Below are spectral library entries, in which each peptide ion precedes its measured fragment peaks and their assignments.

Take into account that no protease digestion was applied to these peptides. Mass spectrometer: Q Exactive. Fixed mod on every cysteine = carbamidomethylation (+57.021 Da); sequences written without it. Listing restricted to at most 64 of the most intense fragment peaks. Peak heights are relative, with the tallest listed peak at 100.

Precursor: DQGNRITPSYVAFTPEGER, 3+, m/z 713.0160
> [157.097,3] [int. PS-CO]
> [167.082,6] [int. PS-H2O]
> [171.113,4] [int. VA]
> [175.119,14] [y1]
> [185.092,5] [int. PS]
> [191.118,5]
> [199.108,6] [int. TP]
> [203.103,5]
> [227.103,7] [int. PE]
> [235.144,4] [int. YV-CO]
> [244.093,5] [b2]
> [249.123,6] [int. FT]
> [263.139,4] [int. YV]
> [294.143,13] [y5^2]
> [320.161,7] [int. AFT]
> [330.145,8] [int. PSY-H2O]
> [344.667,3] [y6^2]
> [348.155,8] [int. PSY]
> [361.183,22] [y3]
> [393.199,3] [b7^2]
> [413.168,3] [int. PEGE]
> [419.230,4] [int. VAFT]
> [444.715,3] [y8-H2O^2]
> [447.224,4] [int. PSYV]
> [476.237,7] [b9-H2O^2]
> [485.242,5] [b9^2]
> [490.226,7] [y4]
> [527.248,4]
> [543.771,6]
> [552.775,7]
> [557.768,18] [b10-H2O^2]
> [566.773,17] [b10^2]
> [569.271,4] [y5-H2O]
> [570.252,12] [y5-NH3]
> [587.279,93] [y5]
> [616.308,10] [b11^2]
> [644.302,10]
> [651.824,4] [b12^2]
> [670.365,5]
> [684.343,8] [b6]
> [688.327,45] [y6]
> [741.355,4]
> [756.426,8]
> [767.380,12] [b7-H2O]
> [785.391,37] [b7]
> [817.385,9] [y7-H2O]
> [835.395,100] [y7]
> [862.407,3]
> [888.422,11] [y8-H2O]
> [903.433,3]
> [906.432,97] [y8]
> [941.479,4] [a9]
> [947.979,7]
> [951.465,28] [b9-H2O]
> [969.476,25] [b9]
> [1005.501,19] [y9]
> [1017.505,3]
> [1104.545,22] [a10]
> [1132.539,63] [b10]
> [1168.562,5] [y10]
> [1203.613,9] [a11]
> [1231.609,9] [b11]
> [1274.651,6] [a12]
> [1302.645,17] [b12]
Certainty: 99%

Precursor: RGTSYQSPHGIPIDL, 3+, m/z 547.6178
> [141.103,3]
> [155.082,3]
> [159.092,5]
> [166.087,4]
> [173.129,6]
> [183.113,4]
> [183.150,12] [int. IP-CO]
> [185.092,2] [int. SP]
> [186.088,3]
> [199.108,3]
> [200.062,2]
> [200.140,4]
> [201.124,19]
> [207.124,4] [int. PH-CO]
> [211.144,4] [int. IP]
> [212.092,6]
> [227.103,3]
> [227.114,4]
> [229.118,9] [y2-H2O]
> [229.155,3]
> [235.119,6] [int. PH]
> [247.129,16] [y2]
> [257.125,3]
> [292.141,3] [int. PHG]
> [326.171,14] [int. PID]
> [338.146,3]
> [381.681,4] [b7-H2O^2]
> [390.686,5] [b7^2]
> [395.204,3]
> [402.210,4] [b4]
> [408.209,3]
> [480.293,3]
> [493.744,15]
> [498.303,6]
> [507.742,40] [b9^2]
> [508.284,2]
> [522.256,11]
> [527.247,3] [b10-H2O^2]
> [536.253,100] [b10^2]
> [565.274,4] [b5]
> [578.798,30]
> [592.795,40] [b11^2]
> [597.373,4]
> [641.319,5] [b12^2]
> [644.325,9]
> [670.392,3]
> [693.333,9] [b6]
> [697.864,1] [b13^2]
> [744.373,1]
> [752.369,6] [a7]
> [755.376,5] [b14^2]
> [762.352,6] [b7-H2O]
> [780.364,20] [b7]
> [786.411,4]
> [814.406,10]
> [877.418,4] [b8]
> [899.492,3]
> [927.491,4]
> [928.494,9]
> [940.497,2]
> [1014.472,3] [b9]
> [1071.498,3] [b10]
> [1156.589,8] [a11]
> [1184.582,9] [b11]
Certainty: 99%

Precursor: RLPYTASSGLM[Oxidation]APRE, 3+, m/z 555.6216
> [143.118,9]
> [169.134,10]
> [173.093,18] [int. TA]
> [173.129,7]
> [175.119,9] [b3-H2O^2]
> [183.150,9]
> [199.108,17]
> [199.181,9]
> [203.103,17]
> [215.139,9]
> [226.119,8]
> [226.155,7]
> [233.129,7]
> [243.134,8]
> [270.193,30] [b2]
> [275.654,8]
> [278.148,7] [y5-CH4SO^2]
> [307.177,23] [b5-H2O^2]
> [310.147,10] [y5^2]
> [342.130,8]
> [342.697,7] [b6-H2O^2]
> [384.188,22] [y3-NH3]
> [401.215,53] [y3]
> [435.235,7]
> [464.250,10]
> [472.253,79] [y4]
> [502.312,14] [a4]
> [506.773,7]
> [530.310,52] [b4]
> [532.780,42]
> [550.241,8]
> [563.314,20]
> [587.333,25]
> [589.319,46]
> [603.362,10] [a5]
> [613.346,66] [b5-H2O]
> [619.289,100] [y5]
> [631.358,51] [b5]
> [645.862,8]
> [668.373,7] [y6-CH4SO]
> [674.399,25] [a6]
> [679.435,8]
> [702.395,66] [b6]
> [715.364,8]
> [725.392,43] [y7-CH4SO]
> [732.371,22] [y6]
> [741.390,7]
> [761.429,7]
> [771.418,21] [b7-H2O]
> [789.386,43]
> [808.431,8]
> [812.427,47] [y8-CH4SO]
> [876.436,22]
> [899.459,38] [y9-CH4SO]
> [905.488,7] [a9]
> [915.471,9] [b9-H2O]
> [927.435,8]
> [933.483,66] [b9]
> [963.460,24] [y9]
> [971.494,9]
> [1042.536,7]
> [1046.567,8] [b10]
> [1061.531,8]
> [1473.926,7]
Certainty: 99%

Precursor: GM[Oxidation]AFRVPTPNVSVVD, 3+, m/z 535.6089
> [157.134,5]
> [159.113,5] [int. VS-CO]
> [167.082,6]
> [169.098,4] [int. VS-H2O]
> [184.108,6]
> [187.108,7] [int. VS]
> [188.038,21]
> [199.108,14] [int. PT]
> [199.145,4] [int. VV]
> [205.064,22] [b2]
> [212.103,63] [b3-CH4SO]
> [215.139,19]
> [233.113,52] [y2]
> [235.119,6]
> [276.102,6] [b3]
> [283.177,5]
> [311.172,23] [int. PNV]
> [363.166,7]
> [380.193,46]
> [398.203,6] [int. PNVS]
> [403.714,7]
> [410.204,6] [int. PTPN]
> [412.710,5]
> [465.238,5]
> [512.273,7]
> [521.705,5]
> [544.272,24] [b10^2]
> [561.806,5]
> [571.245,5]
> [571.298,6]
> [579.266,7] [b5]
> [579.810,6]
> [588.298,5]
> [593.805,8] [b11^2]
> [596.315,7]
> [600.251,7]
> [614.342,6] [b6-CH4SO]
> [619.311,6]
> [628.316,8] [b12-H2O^2]
> [637.323,6] [b12^2]
> [650.343,8] [a6]
> [652.389,6]
> [669.341,6]
> [672.387,14]
> [678.340,44] [b6]
> [680.893,5]
> [681.397,12]
> [747.362,5]
> [775.391,6] [b7]
> [784.447,8]
> [812.445,26] [b8-CH4SO]
> [832.403,6]
> [833.466,5]
> [848.442,5] [a8]
> [858.429,14] [b8-H2O]
> [876.440,100] [b8]
> [883.477,7]
> [980.529,12]
> [982.543,7]
> [1023.535,7] [b10-CH4SO]
> [1051.566,31]
> [1087.534,28] [b10]
> [1191.628,7]
> [1255.629,21] [b12-H2O]
Certainty: 99%